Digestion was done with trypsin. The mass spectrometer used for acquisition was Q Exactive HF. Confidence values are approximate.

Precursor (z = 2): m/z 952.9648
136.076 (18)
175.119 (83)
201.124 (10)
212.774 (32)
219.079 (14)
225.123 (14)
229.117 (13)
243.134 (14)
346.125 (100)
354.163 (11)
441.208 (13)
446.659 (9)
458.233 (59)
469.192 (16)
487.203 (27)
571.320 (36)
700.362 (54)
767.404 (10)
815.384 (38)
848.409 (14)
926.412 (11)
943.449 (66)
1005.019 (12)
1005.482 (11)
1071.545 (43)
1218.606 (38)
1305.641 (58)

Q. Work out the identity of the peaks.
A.
- internal TED, 346.13
- y1, 175.12
- y8, 943.45
- y4, 458.23
- y11, 1305.64
- y6, 700.36
- y9, 1071.55
- y10, 1218.61
- y7, 815.38
- y5, 571.32
- b4, 487.20
- b4-H2O, 469.19
- b2-H2O, 225.12
- b2, 243.13
- internal DL, 229.12
- y4-NH3, 441.21
- y8-NH3, 926.41
- b3-H2O, 354.16
- internal LS, 201.12

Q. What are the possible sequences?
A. [Acetyl]-VTEDLSFKQDELPADR
Confidence: 99%

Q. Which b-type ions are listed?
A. b2 and b4.

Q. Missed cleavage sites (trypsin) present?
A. Uncut after K8; total 1.